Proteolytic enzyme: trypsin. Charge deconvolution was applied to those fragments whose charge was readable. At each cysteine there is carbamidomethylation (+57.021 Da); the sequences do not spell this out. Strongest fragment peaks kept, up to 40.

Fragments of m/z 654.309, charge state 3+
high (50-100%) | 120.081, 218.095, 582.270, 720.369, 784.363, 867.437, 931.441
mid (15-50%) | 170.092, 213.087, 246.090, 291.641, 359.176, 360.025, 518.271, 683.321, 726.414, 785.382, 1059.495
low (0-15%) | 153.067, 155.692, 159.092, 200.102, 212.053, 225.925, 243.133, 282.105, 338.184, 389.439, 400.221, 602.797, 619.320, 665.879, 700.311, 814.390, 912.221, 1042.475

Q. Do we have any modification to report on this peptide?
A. Yes, record oxidation on M14.

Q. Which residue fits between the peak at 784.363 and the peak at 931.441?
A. The residue matching the gap of 147.078 is phenylalanine (F), residue mass 147.068.

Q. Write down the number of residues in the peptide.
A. It contains 16 residues.

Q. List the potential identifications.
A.
  NMLEETLAQFTTPM[Oxidation]YR, 99%

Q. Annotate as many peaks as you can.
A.
- 338.18: y2
- 582.27: y4
- 291.64: y4 2+
- 683.32: y5
- 784.36: y6
- 931.44: y7
- 1059.50: y8
- 246.09: b2
- 359.18: b3
- 518.27: y4-CH4SO
- 619.32: y5-CH4SO
- 720.37: y6-CH4SO
- 867.44: y7-CH4SO
- 1042.48: y8-NH3
- 700.31: b6-H2O
- 218.10: a2
- 200.10: internal AQ
- 243.13: internal LE
- 120.08: imm(F)

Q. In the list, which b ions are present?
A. b2 and b3.

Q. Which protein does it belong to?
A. Cyclin-G-associated kinase (LOC118262157, A0A9R0E2S4, Spodoptera frugiperda), residues 207 to 222; it is shared, with other genes numbering 2.

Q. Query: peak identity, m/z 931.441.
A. m/z 931.441 represents y7, namely the last 7 residues (FTTPMYR), charge 1+.